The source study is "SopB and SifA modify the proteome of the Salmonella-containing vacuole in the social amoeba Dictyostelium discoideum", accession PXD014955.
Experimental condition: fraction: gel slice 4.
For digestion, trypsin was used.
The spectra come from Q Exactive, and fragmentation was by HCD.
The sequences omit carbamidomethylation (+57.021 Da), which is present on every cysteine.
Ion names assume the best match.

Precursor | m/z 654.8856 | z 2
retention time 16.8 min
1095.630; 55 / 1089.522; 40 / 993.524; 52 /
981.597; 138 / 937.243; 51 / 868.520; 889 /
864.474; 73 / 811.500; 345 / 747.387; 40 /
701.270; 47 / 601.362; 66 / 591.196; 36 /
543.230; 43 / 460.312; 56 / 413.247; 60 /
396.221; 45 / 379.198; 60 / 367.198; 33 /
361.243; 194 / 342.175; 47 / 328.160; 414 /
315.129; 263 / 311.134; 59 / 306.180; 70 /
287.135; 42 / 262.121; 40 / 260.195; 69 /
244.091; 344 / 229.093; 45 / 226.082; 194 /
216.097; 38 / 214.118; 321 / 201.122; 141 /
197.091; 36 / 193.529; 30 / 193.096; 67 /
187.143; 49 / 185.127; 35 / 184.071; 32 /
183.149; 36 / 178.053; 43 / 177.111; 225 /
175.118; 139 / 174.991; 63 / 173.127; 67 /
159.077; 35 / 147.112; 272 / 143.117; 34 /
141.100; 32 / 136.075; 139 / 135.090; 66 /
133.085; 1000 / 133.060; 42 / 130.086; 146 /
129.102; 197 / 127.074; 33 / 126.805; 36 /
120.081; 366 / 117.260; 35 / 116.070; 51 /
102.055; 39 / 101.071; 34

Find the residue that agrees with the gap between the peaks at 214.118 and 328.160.
The residue matching the gap of 114.042 is asparagine (N), residue mass 114.043.

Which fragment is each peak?
  175.118 y1
  601.362 y5
  811.500 y7
  868.520 y8
  981.597 y9
  214.118 b2
  328.160 b3
  197.091 b2-NH3
  311.134 b3-NH3
  342.175 internal-NNI

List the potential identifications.
VNNIGPIVDLVR, 0.99

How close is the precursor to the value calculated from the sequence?
The error is +0.4 ppm relative to the theoretical m/z of 654.8853.

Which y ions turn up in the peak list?
y1, y5, y7, y8 and y9.